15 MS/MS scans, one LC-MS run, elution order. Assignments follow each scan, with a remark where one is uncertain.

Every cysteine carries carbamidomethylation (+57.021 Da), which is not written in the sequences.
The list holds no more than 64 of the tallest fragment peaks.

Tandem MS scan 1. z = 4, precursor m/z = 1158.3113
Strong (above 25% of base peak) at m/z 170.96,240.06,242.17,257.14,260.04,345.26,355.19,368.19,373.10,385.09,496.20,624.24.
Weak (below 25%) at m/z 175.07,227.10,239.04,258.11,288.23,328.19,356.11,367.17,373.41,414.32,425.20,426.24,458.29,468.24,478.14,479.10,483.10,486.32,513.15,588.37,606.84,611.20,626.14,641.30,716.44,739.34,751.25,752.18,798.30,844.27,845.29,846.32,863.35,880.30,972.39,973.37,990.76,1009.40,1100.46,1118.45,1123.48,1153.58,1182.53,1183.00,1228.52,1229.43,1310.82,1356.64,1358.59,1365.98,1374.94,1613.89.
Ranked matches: {"STAILPEQQQQQQQQQQQQQQQQQQQQQQQQQQYHIR at M+1": 0.55}
Peaks accounted for: 175.07 [y1] | 288.23 [y2] | 425.20 [y3] | 588.37 [y4] | 716.44 [y5] | 844.27 [y6] | 972.39 [y7] | 1100.46 [y8] | 1228.52 [y9] | 1356.64 [y10] | 260.04 [b3] | 373.10 [b4] | 486.32 [b5] | 170.96 [b2-18] | 242.17 [b3-18] | 355.19 [b4-18] | 468.24 [b5-18] | 345.26 [a4] | 458.29 [a5] | 1153.58 [p-18^4] | 356.11 [b4-18 isotope] | 973.37 [y7 isotope] | 1229.43 [y9 isotope]

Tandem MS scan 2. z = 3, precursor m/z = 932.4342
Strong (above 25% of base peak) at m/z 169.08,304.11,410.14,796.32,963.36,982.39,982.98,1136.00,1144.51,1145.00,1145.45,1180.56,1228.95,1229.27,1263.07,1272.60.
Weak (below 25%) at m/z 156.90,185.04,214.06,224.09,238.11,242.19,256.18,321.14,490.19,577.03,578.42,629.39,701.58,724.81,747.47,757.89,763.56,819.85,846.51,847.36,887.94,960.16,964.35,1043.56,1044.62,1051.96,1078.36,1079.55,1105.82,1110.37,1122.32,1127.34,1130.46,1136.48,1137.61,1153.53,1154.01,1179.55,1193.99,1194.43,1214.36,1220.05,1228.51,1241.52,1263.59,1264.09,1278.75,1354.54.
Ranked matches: unknown

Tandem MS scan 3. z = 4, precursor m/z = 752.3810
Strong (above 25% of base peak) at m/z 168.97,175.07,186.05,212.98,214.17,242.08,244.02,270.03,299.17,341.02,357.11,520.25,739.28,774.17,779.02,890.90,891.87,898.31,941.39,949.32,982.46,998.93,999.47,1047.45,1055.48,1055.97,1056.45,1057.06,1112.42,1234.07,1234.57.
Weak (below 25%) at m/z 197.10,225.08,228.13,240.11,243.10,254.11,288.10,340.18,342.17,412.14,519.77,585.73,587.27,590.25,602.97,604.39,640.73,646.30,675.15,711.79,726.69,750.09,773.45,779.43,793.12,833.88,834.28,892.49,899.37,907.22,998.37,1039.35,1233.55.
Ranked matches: {"ANLQIDQINTDLNLERSHAQKN[Deamidated]ENAR": 0.40, "ANLQIDQINTDLN[Deamidated]LERSHAQKNENAR": 0.20, "ANLQIDQINTDLNLERSHAQKNEN[Deamidated]AR": 0.15, "ANLQIDQINTDLNLERSHAQ[Deamidated]KNENAR": 0.05}
Peaks accounted for for the first candidate: 175.07 [y1] | 604.39 [y5] | 890.90 [y15^2] | 998.93 [y17^2] | 1055.97 [y18^2] | 1112.42 [y19^2] | 1234.57 [y21^2] | 941.39 [y24^3] | 186.05 [b2] | 299.17 [b3] | 228.13 [y2-18] | 587.27 [y5-17] | 834.28 [y14^2 or b22-18^3]

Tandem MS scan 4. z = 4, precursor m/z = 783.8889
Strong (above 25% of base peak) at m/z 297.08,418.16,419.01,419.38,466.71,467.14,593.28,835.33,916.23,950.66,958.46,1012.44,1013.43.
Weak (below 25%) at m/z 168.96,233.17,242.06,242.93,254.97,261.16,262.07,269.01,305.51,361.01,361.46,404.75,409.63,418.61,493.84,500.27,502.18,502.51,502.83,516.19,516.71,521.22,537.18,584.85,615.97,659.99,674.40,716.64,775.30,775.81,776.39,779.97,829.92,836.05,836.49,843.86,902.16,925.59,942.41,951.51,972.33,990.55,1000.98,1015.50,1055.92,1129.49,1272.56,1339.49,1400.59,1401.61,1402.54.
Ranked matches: {"RELHGQNPVVTPCNKQFLSQFEMQSR at M+2": 0.99}
Peaks accounted for: 262.07 [y2] | 521.22 [y4] | 261.16 [y4^2] | 1012.44 [y8] | 1272.56 [y10] | 1400.59 [y11] | 902.16 [y14^2] | 950.66 [y15^2] | 1000.98 [y16^2] | 593.28 [b5] | 297.08 [b5^2] | 835.33 [b7] | 418.16 [b7^2] | 466.71 [b8^2] | 516.19 [b9^2] | 1401.61 [y11 isotope]

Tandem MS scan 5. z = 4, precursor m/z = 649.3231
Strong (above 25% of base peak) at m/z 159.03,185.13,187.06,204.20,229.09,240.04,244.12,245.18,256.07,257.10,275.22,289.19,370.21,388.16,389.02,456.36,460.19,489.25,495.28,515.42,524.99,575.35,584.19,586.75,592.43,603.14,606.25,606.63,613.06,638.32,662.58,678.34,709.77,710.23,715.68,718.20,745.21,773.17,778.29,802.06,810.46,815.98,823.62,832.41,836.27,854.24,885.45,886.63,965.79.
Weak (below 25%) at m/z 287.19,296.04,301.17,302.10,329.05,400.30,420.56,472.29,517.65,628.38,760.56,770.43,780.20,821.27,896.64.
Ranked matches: {"FPDENFKLKHYGPGWVSMANAGK at M+1": 0.99}
Peaks accounted for: 204.20 [y2] | 275.22 [y3] | 460.19 [y5] | 678.34 [y7] | 802.06 [y15^2] | 245.18 [b2] | 489.25 [b4] | 815.98 [b14^2] | 606.63 [b15^3] | 159.03 [imm(W)]

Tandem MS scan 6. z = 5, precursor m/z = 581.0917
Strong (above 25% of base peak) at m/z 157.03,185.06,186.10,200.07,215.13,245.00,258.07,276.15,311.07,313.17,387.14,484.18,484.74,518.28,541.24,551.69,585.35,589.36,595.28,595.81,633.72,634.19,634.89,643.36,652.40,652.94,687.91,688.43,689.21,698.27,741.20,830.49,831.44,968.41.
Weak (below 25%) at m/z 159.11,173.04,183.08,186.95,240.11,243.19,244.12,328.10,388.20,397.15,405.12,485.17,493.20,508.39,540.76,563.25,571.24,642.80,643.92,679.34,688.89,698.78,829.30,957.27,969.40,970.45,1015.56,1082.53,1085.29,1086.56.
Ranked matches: {"QAQQERDELADEIANSSGKGALALEEK at M+1": 0.98}
Peaks accounted for: 276.15 [y2] | 405.12 [y3] | 518.28 [y4] | 589.36 [y5] | 830.49 [y8] | 1015.56 [y10] | 508.39 [y10^2] | 652.40 [y13^2] | 687.91 [y14^2] | 200.07 [b2] | 328.10 [b3] | 741.20 [b6] | 493.20 [b8^2] | 642.80 [b11^2] | 571.24 [y5-18] | 183.08 [b2-17] | 585.35 [b5 or b10^2] | 831.44 [y8 isotope]

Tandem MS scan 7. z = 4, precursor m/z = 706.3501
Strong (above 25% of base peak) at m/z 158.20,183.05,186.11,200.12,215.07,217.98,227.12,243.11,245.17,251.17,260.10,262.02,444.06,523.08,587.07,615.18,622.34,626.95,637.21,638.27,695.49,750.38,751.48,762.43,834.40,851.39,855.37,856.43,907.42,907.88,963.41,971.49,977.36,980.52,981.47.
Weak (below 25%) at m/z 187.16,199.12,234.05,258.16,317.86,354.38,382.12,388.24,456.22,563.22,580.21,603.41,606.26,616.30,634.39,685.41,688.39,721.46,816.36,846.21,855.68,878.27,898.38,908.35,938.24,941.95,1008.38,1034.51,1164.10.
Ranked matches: {"MKDYDELLKYYELHETIGTGGFAK at M+1": 0.99}
Peaks accounted for: 217.98 [y2] | 183.05 [y3^2] | 580.21 [y6] | 637.21 [y7] | 750.38 [y8] | 851.39 [y9] | 980.52 [y10] | 907.42 [y16^2] | 260.10 [b2] | 1008.38 [b8] | 200.12 [y2-18] | 963.41 [y10-17] | 898.38 [y16-18^2] | 243.11 [b2-17] | 878.27 [b7-17] | 834.40 [y9-17 or y15-18^2] | 638.27 [y7 isotope] | 981.47 [y10 isotope]

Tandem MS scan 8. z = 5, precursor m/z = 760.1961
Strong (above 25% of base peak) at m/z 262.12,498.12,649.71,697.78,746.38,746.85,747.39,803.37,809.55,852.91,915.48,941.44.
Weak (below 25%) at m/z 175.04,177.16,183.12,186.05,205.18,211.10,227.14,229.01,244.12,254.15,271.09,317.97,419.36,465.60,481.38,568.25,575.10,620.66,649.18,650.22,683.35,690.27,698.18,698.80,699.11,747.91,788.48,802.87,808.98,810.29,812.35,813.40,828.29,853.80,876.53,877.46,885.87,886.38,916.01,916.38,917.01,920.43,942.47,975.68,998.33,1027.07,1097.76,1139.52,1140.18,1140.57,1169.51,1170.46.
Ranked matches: {"NRPLSDEELDAMFPEGYKVLPPPAGYVPIRTPAR at M+1": 0.85}
Peaks accounted for: 175.04 [y1] | 746.85 [y14^2] | 998.33 [y18^2] | 1027.07 [y19^2] | 1139.52 [y21^2] | 271.09 [b2] | 481.38 [b4] | 568.25 [b5] | 683.35 [b6] | 812.35 [b7] | 941.44 [b8] | 1169.51 [b10] | 254.15 [b2-17] | 803.37 [y15^2 or y22-18^3] | 852.91 [y23^3 or y16^2] | 942.47 [b8 isotope] | 1170.46 [b10 isotope]

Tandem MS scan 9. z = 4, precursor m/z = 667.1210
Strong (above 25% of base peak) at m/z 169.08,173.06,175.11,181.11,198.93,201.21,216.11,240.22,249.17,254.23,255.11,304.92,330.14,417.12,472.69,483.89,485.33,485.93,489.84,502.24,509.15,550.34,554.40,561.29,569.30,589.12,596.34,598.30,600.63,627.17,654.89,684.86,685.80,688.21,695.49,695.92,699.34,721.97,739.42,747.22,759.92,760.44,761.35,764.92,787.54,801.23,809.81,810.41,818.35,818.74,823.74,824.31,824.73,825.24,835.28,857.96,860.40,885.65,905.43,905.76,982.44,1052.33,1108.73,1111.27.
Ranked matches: {"RPNVSPKVRELLEQISAFDNVPR at M+1": 0.99}
Peaks accounted for: 175.11 [y1] | 485.33 [y4] | 747.22 [y6] | 818.35 [y7] | 905.43 [y8] | 554.40 [b5] | 759.92 [b13^2] | 824.31 [b14^2] | 254.23 [b2 or y2-18]

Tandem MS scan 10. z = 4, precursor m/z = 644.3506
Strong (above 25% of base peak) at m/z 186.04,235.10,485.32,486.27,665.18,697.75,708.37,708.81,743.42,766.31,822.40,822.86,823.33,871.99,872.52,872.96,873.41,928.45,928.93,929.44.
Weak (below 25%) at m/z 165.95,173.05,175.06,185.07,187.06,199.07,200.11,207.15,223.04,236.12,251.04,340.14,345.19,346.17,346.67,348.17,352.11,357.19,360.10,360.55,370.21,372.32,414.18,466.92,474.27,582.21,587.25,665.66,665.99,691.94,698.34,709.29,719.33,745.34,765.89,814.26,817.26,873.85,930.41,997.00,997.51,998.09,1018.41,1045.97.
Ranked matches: {"AGKLDPHLVLDQLRCN[Deamidated]GVLEGIR": 0.95}
Peaks accounted for: 175.06 [y1] | 345.19 [y3] | 474.27 [y4] | 587.25 [y5] | 743.42 [y7] | 372.32 [y7^2] | 1018.41 [y9] | 708.37 [y12^2] | 766.31 [y13^2] | 822.40 [y14^2] | 871.99 [y15^2] | 928.93 [y16^2] | 997.00 [y17^2] | 665.18 [y17^3] | 1045.97 [y18^2] | 697.75 [y18^3] | 370.21 [b4] | 485.32 [b5] | 582.21 [b6] | 719.33 [b7] | 360.10 [b7^2] | 486.27 [b5 isotope]

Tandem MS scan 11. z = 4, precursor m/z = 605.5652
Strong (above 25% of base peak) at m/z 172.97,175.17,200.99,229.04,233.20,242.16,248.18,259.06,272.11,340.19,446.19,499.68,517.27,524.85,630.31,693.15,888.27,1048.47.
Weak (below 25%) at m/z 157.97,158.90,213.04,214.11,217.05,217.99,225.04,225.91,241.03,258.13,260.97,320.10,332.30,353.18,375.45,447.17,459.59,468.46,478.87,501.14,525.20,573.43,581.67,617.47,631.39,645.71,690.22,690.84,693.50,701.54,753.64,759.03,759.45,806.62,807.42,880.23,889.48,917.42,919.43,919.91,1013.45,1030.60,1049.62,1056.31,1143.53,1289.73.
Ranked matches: {"KLKSMEAEMIQLQEELAAAER at M+1": 0.99}
Peaks accounted for: 175.17 [y1] | 446.19 [y4] | 517.27 [y5] | 259.06 [y5^2] | 630.31 [y6] | 759.45 [y7] | 888.27 [y8] | 242.16 [b2] | 229.04 [b4^2] | 917.42 [b8] | 1048.47 [b9] | 524.85 [b9^2] | 1289.73 [b11] | 353.18 [b3-17] | 1143.53 [b10-18] | 1013.45 [b18-18^2] | 447.17 [y4 isotope] | 631.39 [y6 isotope] | 1049.62 [b9 isotope]

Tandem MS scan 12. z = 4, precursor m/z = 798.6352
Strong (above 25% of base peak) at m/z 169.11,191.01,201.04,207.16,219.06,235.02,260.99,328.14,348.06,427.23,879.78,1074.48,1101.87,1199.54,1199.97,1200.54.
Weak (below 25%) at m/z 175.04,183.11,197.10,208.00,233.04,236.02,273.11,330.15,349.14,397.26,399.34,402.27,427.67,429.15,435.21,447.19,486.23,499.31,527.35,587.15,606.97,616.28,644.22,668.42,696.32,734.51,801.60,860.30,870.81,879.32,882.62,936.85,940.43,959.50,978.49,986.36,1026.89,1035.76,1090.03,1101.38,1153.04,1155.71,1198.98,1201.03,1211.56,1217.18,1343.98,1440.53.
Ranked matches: {"SFISMEVPVMVVN[Deamidated]GKDDMHDVEDELAKR": 0.70, "SFISMEVPVMVVNGKDDMHDVEDELAKR at M+1": 0.20}
Peaks accounted for for the first candidate: 175.04 [y1] | 616.28 [y5] | 860.30 [y7] | 959.50 [y8] | 1074.48 [y9] | 1211.56 [y10] | 879.78 [y15^2] | 936.85 [y16^2] | 986.36 [y17^2] | 1101.87 [y19^2] | 1199.54 [y21^2] | 235.02 [b2] | 348.06 [b3] | 435.21 [b4] | 1440.53 [y12-17] | 1026.89 [y18-18^2] | 330.15 [b3-18] | 1343.98 [b24-18^2] | 207.16 [a2] | 1035.76 [y27^3 or y18^2]

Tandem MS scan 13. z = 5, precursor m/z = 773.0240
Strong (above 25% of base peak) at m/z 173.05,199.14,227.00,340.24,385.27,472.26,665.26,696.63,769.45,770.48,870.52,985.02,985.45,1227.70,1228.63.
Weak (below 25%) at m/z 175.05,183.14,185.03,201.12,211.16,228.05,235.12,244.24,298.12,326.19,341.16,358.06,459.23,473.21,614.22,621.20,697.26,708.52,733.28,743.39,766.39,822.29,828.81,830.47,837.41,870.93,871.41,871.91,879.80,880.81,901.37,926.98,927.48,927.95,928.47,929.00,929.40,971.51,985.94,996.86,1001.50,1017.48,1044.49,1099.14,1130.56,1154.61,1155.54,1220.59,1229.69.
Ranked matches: {"SLYGERDIASKKPLLSPIPELPEVPEMTPSIPSIR at M+1": 0.90}
Peaks accounted for: 175.05 [y1] | 472.26 [y4] | 769.45 [y7] | 385.27 [y7^2] | 870.52 [y8] | 1001.50 [y9] | 1130.56 [y10] | 1227.70 [y11] | 201.12 [b2] | 1220.59 [b11] | 929.00 [b17^2] | 985.45 [b18^2] | 1154.61 [b21^2] | 183.14 [b2-18] | 173.05 [a2] | 473.21 [y4 isotope] | 770.48 [y7 isotope] | 1228.63 [y11 isotope]

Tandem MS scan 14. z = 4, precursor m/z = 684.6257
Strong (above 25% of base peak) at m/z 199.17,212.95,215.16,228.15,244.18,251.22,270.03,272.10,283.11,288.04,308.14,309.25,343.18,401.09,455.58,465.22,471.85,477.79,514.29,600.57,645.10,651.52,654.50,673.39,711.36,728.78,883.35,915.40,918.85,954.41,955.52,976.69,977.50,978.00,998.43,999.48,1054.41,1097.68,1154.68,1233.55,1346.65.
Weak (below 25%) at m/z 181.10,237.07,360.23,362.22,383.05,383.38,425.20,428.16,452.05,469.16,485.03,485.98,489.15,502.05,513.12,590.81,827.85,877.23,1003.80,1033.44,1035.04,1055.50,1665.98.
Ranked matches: {"GTELLLGVDALGLHIYDPENRLTPK at M+1": 0.99}
Peaks accounted for: 244.18 [y2] | 954.41 [y8] | 477.79 [y8^2] | 673.39 [y11^2] | 883.35 [y15^2] | 918.85 [y16^2] | 976.69 [y17^2] | 651.52 [y17^3] | 1054.41 [y19^2] | 288.04 [b3] | 401.09 [b4] | 514.29 [b5] | 1665.98 [b16] | 1003.80 [b19^2] | 711.36 [y6-17] | 270.03 [b3-18] | 383.05 [b4-18] | 955.52 [y8 isotope]

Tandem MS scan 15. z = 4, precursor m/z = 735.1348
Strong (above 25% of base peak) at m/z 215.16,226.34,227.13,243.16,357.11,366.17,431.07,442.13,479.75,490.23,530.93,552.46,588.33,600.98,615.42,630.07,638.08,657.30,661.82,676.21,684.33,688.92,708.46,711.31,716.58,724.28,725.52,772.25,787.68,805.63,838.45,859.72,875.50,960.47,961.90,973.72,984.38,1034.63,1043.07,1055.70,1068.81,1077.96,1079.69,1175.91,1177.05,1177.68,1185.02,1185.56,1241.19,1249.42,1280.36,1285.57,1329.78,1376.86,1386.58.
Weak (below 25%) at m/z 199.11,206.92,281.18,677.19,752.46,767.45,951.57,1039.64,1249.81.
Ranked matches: {"ELVPESQAYMDLLAFERKLDQTIAR at M+1": 0.90}
Peaks accounted for: 588.33 [y5] | 615.42 [y10^2] | 1376.86 [y11] | 724.28 [y12^2] | 960.47 [y16^2] | 1077.96 [y18^2] | 1185.02 [y20^2] | 1249.42 [y21^2] | 243.16 [b2] | 951.57 [y16-18^2] | 215.16 [a2] | 688.92 [b12^2 or y11^2]

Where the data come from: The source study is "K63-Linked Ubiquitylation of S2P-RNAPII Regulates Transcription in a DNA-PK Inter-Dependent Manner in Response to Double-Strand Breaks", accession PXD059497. Sample species: Homo sapiens. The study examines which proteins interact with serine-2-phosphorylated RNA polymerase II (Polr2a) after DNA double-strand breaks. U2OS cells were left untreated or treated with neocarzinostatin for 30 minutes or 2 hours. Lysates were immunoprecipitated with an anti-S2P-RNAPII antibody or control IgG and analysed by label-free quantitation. Cell lysis, immunoprecipitation with anti-S2P-RNAPII or IgG, on-bead digestion; EvoSep ONE LC coupled to Orbitrap Fusion Lumos with FAIMS Pro, label-free quantitation. Sample conditions: strain: U2OS; material: cell lysate immunoprecipitate; treatment: untreated control; antibody: control IgG; extract: immunoprecipitation, on-bead digestion. The digest was prepared with trypsin. Data were collected with HCD fragmentation on Orbitrap Fusion Lumos. MS2 resolution: low (0.5 m/z tolerance).